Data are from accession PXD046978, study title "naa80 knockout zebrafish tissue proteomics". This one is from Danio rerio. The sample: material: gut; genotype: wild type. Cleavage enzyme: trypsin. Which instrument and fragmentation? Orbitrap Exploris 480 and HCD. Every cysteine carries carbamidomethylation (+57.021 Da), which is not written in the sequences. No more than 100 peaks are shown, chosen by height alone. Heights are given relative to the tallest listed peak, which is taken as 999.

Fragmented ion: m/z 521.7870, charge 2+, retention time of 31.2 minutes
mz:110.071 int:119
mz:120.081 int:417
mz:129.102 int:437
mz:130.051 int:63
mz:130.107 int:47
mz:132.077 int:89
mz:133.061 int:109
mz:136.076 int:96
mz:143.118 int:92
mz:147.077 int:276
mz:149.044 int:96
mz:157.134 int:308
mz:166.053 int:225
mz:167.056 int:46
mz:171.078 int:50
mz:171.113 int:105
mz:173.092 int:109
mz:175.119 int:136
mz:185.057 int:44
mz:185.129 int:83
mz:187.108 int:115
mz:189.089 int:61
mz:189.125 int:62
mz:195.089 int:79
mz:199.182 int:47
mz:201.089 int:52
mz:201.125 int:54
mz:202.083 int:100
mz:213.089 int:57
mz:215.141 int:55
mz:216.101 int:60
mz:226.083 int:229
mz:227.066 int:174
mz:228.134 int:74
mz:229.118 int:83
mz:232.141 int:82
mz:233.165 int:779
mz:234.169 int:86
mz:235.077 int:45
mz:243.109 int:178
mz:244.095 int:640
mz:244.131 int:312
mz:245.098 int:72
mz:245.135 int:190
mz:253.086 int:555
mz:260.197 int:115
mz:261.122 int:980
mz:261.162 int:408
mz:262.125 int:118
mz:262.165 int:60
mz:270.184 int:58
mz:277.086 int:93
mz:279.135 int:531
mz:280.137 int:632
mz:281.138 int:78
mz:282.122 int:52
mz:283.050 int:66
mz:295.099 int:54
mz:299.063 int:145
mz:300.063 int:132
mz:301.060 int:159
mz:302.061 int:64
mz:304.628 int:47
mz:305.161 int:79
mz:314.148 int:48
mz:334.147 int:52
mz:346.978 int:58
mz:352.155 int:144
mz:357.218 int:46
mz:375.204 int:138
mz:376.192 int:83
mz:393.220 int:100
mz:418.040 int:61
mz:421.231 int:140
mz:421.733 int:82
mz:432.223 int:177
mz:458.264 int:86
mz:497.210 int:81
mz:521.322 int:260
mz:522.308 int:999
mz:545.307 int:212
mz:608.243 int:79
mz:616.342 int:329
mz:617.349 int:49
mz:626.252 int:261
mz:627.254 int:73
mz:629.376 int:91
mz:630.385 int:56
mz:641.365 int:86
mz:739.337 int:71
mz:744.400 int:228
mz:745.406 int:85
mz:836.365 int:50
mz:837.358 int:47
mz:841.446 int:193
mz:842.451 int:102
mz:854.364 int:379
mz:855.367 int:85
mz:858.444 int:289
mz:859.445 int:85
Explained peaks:
175.119 y1
232.141 y2
432.223 y4
545.307 y5
616.342 y6
744.400 y7
858.444 y8
185.129 b2
157.134 a2
617.349 y6 13C
745.406 y7 13C
859.445 y8 13C
Candidate sequences:
  AINQAIAEGR (fairly high, 90%)
Mods: none
Formula: C43H75N15O15
Calculated monoisotopic mass: 1041.5567 Da
Precursor error: +2.6 ppm
Organism: Danio rerio
Residues the ladder does not order: A1-I2, A7-E8